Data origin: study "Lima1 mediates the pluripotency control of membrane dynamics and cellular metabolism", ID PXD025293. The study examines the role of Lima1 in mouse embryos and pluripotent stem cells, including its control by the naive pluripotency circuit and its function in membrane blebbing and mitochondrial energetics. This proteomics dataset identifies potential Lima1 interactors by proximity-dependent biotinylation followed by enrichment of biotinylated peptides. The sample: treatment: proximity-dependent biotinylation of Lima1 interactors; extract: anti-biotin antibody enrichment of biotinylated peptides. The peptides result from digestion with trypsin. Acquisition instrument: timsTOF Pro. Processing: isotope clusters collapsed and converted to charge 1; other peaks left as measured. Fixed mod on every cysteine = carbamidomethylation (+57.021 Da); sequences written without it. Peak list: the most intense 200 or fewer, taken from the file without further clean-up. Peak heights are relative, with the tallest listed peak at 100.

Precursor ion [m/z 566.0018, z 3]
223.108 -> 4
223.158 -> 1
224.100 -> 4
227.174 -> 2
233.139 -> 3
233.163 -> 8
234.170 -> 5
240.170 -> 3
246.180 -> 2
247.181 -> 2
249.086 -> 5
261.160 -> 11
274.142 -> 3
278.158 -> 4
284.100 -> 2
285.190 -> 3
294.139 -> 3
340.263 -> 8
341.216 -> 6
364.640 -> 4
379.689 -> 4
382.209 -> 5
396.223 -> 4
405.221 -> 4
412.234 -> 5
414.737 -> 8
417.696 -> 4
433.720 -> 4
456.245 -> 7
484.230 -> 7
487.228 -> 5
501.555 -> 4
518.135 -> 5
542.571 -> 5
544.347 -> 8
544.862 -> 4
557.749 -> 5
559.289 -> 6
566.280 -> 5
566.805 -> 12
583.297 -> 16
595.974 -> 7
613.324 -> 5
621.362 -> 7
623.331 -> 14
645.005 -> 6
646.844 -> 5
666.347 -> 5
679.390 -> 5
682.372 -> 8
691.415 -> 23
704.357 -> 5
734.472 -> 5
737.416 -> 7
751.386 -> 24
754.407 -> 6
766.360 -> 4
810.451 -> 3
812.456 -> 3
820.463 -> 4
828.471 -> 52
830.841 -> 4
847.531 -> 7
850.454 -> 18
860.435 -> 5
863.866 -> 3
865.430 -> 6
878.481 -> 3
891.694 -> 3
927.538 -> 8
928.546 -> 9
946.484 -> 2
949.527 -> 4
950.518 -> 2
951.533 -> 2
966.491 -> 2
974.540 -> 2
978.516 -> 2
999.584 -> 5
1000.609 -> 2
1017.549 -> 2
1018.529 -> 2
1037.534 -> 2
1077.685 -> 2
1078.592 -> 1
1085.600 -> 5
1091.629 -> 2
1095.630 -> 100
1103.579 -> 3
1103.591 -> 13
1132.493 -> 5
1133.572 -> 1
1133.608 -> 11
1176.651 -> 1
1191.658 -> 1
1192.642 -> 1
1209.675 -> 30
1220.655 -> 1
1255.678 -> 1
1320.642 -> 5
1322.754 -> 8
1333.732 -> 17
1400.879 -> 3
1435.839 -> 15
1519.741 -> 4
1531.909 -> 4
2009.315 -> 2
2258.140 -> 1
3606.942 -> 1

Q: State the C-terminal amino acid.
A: K = lysine.

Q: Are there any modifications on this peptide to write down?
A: None to report.

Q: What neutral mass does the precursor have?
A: 1694.984 Da, from (m/z − 1.00728) × 3.

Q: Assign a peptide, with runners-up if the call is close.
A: FLLLNPAVHFAQVVK
Match confidence: 0.99

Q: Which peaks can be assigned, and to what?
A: y2 246.180 | y5 544.347 | y6 691.415 | y7 828.471 | y7++ 414.737 | y8 927.538 | y10 1095.630 | y11 1209.675 | y12 1322.754 | y13 1435.839 | b2 261.160 | y10-NH3 1078.592 | y11-NH3 1192.642 | y14-NH3 1531.909 | b12-H2O 1333.732 | a2 233.163 | int. LL 227.174 | int. LLN 341.216 | int. NPAV 382.209 | int. LNPA 396.223 | int. PAVH 405.221 | int. HFAQ 484.230 | int. PAVHFA 623.331 | y8 M+1 928.546

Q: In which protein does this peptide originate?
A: ATP-dependent DNA helicase DDX11 (Ddx11, Q6AXC6), residues 595 to 609.

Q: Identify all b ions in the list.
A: b2.